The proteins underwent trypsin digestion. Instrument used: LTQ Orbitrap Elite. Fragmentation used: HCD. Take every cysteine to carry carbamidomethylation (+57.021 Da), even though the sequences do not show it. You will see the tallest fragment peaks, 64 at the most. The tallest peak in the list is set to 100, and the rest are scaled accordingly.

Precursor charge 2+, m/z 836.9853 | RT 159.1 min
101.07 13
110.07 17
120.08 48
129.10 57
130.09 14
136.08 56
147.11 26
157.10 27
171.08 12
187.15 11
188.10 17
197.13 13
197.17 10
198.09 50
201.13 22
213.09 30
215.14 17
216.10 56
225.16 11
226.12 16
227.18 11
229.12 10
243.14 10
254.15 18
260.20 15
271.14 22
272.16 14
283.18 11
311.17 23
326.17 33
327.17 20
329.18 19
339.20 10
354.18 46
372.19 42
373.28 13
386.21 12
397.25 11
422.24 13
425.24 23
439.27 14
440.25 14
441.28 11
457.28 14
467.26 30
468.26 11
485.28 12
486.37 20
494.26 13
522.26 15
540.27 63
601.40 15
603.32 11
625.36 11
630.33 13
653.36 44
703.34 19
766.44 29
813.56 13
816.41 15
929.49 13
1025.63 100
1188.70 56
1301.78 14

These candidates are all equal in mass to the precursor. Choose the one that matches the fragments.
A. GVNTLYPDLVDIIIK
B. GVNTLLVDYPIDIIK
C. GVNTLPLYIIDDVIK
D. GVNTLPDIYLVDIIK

A. A count of matched b and y ions gives 13 for A, 10 for B, 8 for C and 9 for D.

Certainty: 99%
Fragment ions: {"a2": 129.10, "y1-NH3": 130.09, "imm. Y": 136.08, "y1": 147.11, "b2": 157.10, "internal-TL-CO": 187.15, "internal-NT-CO": 188.10, "internal-TL-H2O": 197.13, "internal-NT-H2O": 198.09, "internal-DL-CO": 201.13, "internal-PD": 213.09, "internal-TL": 215.14, "internal-NT": 216.10, "internal-II": 227.18, "internal-DL": 229.12, "y2": 260.20, "b3": 271.14, "internal-NTL-H2O": 311.17, "internal-PDL": 326.17, "internal-NTL": 329.18, "b4-H2O": 354.18, "b4": 372.19, "y3": 373.28, "internal-PDLV": 425.24, "internal-LVDI": 441.28, "a5": 457.28, "b5-H2O": 467.26, "b5": 485.28, "y4": 486.37, "internal-PDLVD": 540.27, "y5": 601.40, "b6-H2O": 630.33, "internal-PDLVDI": 653.36, "y7": 813.56, "y9": 1025.63, "y10": 1188.70, "y11": 1301.78}